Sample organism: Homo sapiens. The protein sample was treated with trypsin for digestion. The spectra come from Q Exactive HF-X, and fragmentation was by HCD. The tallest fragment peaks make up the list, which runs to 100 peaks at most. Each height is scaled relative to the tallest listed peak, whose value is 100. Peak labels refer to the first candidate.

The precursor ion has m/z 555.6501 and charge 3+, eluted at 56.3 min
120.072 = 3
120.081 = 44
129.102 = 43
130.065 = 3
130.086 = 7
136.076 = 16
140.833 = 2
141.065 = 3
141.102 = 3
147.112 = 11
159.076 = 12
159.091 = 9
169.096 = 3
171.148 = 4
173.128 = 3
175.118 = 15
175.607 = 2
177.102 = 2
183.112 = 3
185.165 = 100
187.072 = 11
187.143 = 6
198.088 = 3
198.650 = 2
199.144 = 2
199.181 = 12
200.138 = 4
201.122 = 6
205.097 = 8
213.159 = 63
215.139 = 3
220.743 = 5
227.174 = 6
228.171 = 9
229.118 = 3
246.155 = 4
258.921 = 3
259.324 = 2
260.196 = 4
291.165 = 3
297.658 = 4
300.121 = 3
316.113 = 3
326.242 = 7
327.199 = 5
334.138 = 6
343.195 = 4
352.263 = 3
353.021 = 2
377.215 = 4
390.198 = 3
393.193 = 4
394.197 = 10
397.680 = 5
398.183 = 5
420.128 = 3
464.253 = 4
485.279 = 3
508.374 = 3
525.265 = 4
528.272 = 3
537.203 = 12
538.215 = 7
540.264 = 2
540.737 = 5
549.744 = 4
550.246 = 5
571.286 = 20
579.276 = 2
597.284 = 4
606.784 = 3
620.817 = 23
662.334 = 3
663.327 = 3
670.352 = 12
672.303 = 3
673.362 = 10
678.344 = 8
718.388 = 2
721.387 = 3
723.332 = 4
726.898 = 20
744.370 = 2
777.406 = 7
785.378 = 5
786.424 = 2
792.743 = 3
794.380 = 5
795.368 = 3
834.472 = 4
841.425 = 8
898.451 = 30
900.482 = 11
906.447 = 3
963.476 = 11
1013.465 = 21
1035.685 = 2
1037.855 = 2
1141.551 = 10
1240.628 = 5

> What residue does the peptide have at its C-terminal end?
The residue is arginine (R).

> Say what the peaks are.
120.081 is imm. F, 136.076 is imm. Y, 171.148 is int(VV-CO), 175.118 is y1, 177.102 is int(GF-CO), 185.165 is a2, 199.144 is int(VV), 199.181 is int(II-CO), 205.097 is int(GF), 213.159 is b2, 227.174 is int(II), 228.171 is int(VK), 326.242 is b3, 343.195 is int(VKD), 377.215 is y3, 571.286 is y10++, 620.817 is y11++, 670.352 is y12++, 718.388 is y13-NH3++, 726.898 is y13++, 744.370 is y6, 841.425 is y7, 898.451 is y8, 1013.465 is y9, 1141.551 is y10, 1240.628 is y11

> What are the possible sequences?
VIIVVKDGPGFYTTR
Estimated confidence: confident, 99%

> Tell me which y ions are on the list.
y1, y3, y6, y7, y8, y9, y10, y11, y12 and y13.

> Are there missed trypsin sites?
Count: 1. Location: after K6.